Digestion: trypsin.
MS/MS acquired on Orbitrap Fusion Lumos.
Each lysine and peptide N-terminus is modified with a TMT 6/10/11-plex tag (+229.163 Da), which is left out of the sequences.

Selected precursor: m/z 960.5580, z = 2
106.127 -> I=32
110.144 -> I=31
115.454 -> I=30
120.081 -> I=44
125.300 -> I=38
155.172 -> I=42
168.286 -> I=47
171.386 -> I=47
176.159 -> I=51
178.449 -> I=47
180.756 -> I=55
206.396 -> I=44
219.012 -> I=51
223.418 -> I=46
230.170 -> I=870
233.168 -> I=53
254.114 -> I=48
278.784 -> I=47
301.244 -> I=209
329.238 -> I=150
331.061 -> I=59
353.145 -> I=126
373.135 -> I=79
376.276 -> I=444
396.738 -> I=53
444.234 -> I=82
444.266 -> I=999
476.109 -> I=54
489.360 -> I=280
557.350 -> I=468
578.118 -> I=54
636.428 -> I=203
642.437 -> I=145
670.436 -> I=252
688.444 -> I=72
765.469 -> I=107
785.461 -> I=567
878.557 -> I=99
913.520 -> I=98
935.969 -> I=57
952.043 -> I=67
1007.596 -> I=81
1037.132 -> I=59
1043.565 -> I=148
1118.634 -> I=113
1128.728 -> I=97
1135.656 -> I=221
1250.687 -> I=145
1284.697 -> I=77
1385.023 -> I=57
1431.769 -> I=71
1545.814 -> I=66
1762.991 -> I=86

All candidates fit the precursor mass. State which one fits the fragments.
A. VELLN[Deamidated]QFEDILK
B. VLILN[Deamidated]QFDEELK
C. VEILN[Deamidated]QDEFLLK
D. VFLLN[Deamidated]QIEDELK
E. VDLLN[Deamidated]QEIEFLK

Option E. Tally of matched b and y ions: 4 for A, 4 for B, 5 for C, 4 for D and 16 for E.

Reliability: 0.99
Labelled peaks:
120.081 → imm. F
230.170 → cleaved tag
301.244 → a1+
329.238 → b1+
373.135 → int. N[Deamidated]QE
376.276 → y1+
444.266 → b2+
489.360 → y2+
557.350 → b3+
636.428 → y3+
642.437 → a4+
670.436 → b4+
765.469 → y4+
785.461 → b5+
878.557 → y5+
913.520 → b6+
952.043 → precursor-NH3++
1007.596 → y6+
1118.634 → y7-NH3+
1135.656 → y7+
1250.687 → y8+
1284.697 → b9+
1431.769 → b10+